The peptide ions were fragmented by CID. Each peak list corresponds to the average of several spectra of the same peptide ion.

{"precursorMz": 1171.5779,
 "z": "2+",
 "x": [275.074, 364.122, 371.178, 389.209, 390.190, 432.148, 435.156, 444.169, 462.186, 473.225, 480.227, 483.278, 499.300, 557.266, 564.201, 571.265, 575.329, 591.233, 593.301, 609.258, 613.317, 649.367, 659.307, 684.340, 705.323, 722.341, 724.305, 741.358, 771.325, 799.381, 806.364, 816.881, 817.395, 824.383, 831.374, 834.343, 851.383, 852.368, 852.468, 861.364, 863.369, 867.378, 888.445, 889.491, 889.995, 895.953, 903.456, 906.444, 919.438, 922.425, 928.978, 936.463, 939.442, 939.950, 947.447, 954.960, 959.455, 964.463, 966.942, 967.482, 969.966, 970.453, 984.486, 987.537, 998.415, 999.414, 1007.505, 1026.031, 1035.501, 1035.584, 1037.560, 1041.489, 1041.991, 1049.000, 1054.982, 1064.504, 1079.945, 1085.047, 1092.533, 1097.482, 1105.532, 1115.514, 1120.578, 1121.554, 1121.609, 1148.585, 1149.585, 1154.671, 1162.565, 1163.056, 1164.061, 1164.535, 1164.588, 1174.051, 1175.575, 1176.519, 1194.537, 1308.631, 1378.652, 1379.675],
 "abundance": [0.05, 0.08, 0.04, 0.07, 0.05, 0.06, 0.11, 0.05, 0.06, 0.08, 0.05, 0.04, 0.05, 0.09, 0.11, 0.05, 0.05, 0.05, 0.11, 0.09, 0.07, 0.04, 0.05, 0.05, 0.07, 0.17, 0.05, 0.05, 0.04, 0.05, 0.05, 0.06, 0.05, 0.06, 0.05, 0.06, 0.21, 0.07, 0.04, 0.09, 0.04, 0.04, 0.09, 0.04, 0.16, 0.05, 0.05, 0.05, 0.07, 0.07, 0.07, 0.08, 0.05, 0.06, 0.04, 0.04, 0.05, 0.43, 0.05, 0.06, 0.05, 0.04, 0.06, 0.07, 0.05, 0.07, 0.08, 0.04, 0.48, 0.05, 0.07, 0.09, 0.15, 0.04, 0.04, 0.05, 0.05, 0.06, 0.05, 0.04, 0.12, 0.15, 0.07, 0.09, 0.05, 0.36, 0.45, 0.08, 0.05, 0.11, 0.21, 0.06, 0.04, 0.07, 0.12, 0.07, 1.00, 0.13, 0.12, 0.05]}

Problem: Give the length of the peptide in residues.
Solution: 21 residues.

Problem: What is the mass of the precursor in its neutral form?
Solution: 2341.141 Da, where the mass equals 2 times (m/z − 1.00728).

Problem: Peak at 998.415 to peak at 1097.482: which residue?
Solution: gap=99.067; residue=valine (V); residue mass=99.068

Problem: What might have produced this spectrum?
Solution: LFFGQEEIAIPVHPTVEAAC(cam)N (prob. 0.99)

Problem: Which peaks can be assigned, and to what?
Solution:
1194.537 → y11
1035.501 → b9
1149.585 → b10 isotope
964.463 → b8
1148.585 → b10
851.383 → b7
722.341 → b6
1041.991 → y19^2 isotope
1105.532 → b20^2
1378.652 → y13
1163.056 → precursor-NH3^2
435.156 → y4
593.301 → b5
564.201 → y5
861.364 → y8
1041.489 → y19^2
1007.505 → a9
936.463 → a8
364.122 → y3
1176.519 → y11-H2O
1120.578 → a10
705.323 → b6-NH3
462.186 → internal-FGQE
834.343 → b7-NH3
939.950 → y17^2 isotope
432.148 → internal-EAAC(cam)
444.169 → internal-GQEE
1379.675 → y13 isotope
275.074 → y2-H2O
998.415 → y9
1162.565 → precursor-H2O^2
939.442 → y17^2
1097.482 → y10
947.447 → b8-NH3